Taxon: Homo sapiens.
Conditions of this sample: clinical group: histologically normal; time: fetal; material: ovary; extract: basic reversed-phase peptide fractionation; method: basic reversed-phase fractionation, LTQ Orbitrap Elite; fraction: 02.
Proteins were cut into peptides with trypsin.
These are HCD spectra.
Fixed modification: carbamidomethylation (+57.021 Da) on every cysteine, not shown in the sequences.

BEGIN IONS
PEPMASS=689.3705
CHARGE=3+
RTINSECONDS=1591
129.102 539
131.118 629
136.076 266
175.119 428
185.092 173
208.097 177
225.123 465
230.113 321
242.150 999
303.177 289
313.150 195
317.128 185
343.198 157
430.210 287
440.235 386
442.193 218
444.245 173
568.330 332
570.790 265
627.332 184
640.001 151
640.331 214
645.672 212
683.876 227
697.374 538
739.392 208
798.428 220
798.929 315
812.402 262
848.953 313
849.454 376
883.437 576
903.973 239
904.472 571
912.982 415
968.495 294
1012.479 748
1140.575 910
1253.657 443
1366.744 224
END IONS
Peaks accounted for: {"y(1)": 175.119, "y(2)": 303.177, "y(3)": 440.235, "y(4)": 568.330, "y(5)": 697.374, "y(6)": 812.402, "y(7)": 883.437, "y(8)": 1012.479, "y(9)": 1140.575, "y(9)++": 570.790, "y(10)": 1253.657, "y(10)++": 627.332, "y(11)": 1366.744, "y(11)++": 683.876, "y(13)++": 798.428, "y(14)++": 848.953, "y(15)++": 912.982, "b(2)": 242.150, "y(12)-NH3++": 739.392, "y(15)-H2O++": 903.973, "y(15)-NH3++": 904.472, "y(16)-NH3++": 968.495, "b(2)-NH3": 225.123, "QT internal": 230.113, "TQL internal": 343.198, "TTQL internal": 444.245, "y(13)++ isotope": 798.929, "y(14)++ isotope": 849.454}
Proposed peptide: LQQTTQLIKEADEKHQR - 0.99
PTMs: none
Calculated mass: 2065.0916 Da
Intensity explained: 77%
From protein: Gamma-taxilin (TXLNG, Q9NUQ3)
Residues: 308-324
Species: Homo sapiens
Precursor neutral mass: 2065.090 Da
Order not fixed by the main ion series: L1-Q2, T5-Q6